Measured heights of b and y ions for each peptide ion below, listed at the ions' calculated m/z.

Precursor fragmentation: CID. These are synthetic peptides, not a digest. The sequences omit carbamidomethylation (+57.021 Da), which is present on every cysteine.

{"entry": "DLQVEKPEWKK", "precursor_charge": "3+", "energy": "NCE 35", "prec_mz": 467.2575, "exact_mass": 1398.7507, "mz_values": [229.118, 344.195, 357.177, 408.242, 456.245, 461.287, 472.764, 522.298, 585.288, 586.327, 687.382], "intensity_values": [19, 5, 12, 13, 7, 3, 2, 75, 3, 100, 9], "ion": ["b2", "y5++", "b3", "y6++", "b4", "y3", "y7++", "y8++", "b5", "y9++", "y5"]}

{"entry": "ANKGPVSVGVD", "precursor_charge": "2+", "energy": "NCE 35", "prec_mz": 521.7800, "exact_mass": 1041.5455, "mz_values": [186.087, 233.113, 290.135, 314.182, 371.204, 377.216, 389.203, 405.727, 429.240, 455.261, 468.257, 476.235, 486.261, 567.325, 575.304, 654.357, 672.356, 729.378, 753.425, 810.447, 857.473, 909.515], "intensity_values": [2, 5, 16, 7, 9, 1, 15, 14, 3, 45, 9, 66, 13, 100, 2, 18, 12, 38, 43, 20, 11, 6], "ion": ["b2", "y2", "y3", "b3", "b4", "b8++", "y4", "b9++", "y9++", "b10++", "b5", "y5", "y10++", "b6", "y6", "b7", "y7", "y8", "b8", "b9", "y9", "b10"]}

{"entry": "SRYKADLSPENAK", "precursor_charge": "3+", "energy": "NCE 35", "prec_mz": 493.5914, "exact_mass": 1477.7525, "mz_values": [147.113, 204.106, 218.150, 244.140, 268.153, 279.648, 303.672, 323.164, 332.193, 361.185, 379.706, 407.204, 417.727, 437.219, 461.235, 472.738, 509.769, 535.299, 536.785, 558.288, 574.291, 606.336, 618.317, 631.312, 645.320, 666.831, 721.363, 758.404, 834.447, 873.431, 921.479], "intensity_values": [3, 1, 3, 7, 2, 18, 8, 4, 10, 68, 4, 8, 32, 8, 34, 20, 4, 19, 6, 100, 27, 13, 9, 14, 59, 35, 13, 31, 5, 5, 5], "ion": ["y1", "b3++", "y2", "b2", "b4++", "y5++", "b5++", "y6++", "y3", "b6++", "y7++", "b3", "b7++", "y8++", "y4", "y9++", "b9++", "b4", "y10++", "y5", "b10++", "b5", "y11++", "b11++", "y6", "b12++", "b6", "y7", "b7", "y8", "b8"]}

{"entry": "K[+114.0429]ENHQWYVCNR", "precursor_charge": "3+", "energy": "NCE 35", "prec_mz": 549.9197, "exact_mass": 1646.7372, "mz_values": [175.119, 225.100, 274.634, 289.162, 312.148, 356.166, 372.188, 376.178, 449.193, 469.217, 486.231, 513.235, 581.764, 600.283, 623.290, 638.786, 680.299, 703.307, 711.324, 737.320, 751.348, 897.404, 937.427, 1025.462, 1100.491], "intensity_values": [5, 1, 8, 10, 6, 8, 9, 45, 85, 68, 5, 31, 7, 39, 37, 38, 5, 8, 100, 1, 16, 35, 7, 3, 4], "ion": ["y1", "y3++", "y4++", "y2", "b4++", "y5++", "b2", "b5++", "y3", "b6++", "b3", "y7++", "y8++", "b8++", "b4", "y9++", "b9++", "y10++", "y5", "b10++", "b5", "y6", "b6", "y7", "b7"]}